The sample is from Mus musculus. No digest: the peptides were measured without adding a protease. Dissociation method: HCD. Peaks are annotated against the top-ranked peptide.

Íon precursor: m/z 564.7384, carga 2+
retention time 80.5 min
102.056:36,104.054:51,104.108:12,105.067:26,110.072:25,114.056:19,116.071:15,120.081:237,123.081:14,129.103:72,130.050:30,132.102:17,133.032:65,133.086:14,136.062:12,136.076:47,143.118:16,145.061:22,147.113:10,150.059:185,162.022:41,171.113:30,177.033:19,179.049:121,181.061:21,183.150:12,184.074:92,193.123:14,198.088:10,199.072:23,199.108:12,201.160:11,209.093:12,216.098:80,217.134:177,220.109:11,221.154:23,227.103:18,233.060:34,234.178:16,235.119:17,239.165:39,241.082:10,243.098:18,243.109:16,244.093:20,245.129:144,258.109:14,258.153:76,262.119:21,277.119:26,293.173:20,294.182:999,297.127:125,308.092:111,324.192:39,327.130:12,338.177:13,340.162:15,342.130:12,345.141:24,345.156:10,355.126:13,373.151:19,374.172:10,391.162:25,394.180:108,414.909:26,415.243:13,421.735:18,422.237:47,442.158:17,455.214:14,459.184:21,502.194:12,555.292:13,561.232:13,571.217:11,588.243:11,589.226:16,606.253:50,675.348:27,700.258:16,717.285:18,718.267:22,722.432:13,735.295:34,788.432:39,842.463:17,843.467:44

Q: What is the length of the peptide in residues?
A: 9 residues.

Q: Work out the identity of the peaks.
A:
y(1) +M 150.059
y(2) +F 297.127
y(3) +P 394.180
b(2) +SQ 216.098
b(3) +E 345.141
b(4) +N 459.184
b(5) +F 606.253
b(6) +E 735.295
b(2)-18 198.088
b(2)-17 199.072
b(3)-18 327.130
b(4)-17 442.158
b(5)-18 588.243
b(5)-17 589.226
b(6)-18 717.285
b(6)-17 718.267
internal ENF-18 373.151
internal FEP 374.172
internal ENF 391.162
E immonium 102.056
M immonium 104.054
F immonium 120.081

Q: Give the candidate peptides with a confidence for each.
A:
1. SQENFEPFM, secure

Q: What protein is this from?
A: Fatty acid-binding protein, liver (Fabp1, P12710), residues 11 to 19.

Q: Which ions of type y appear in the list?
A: y1, y2 and y3.

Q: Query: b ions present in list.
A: b2, b3, b4, b5 and b6.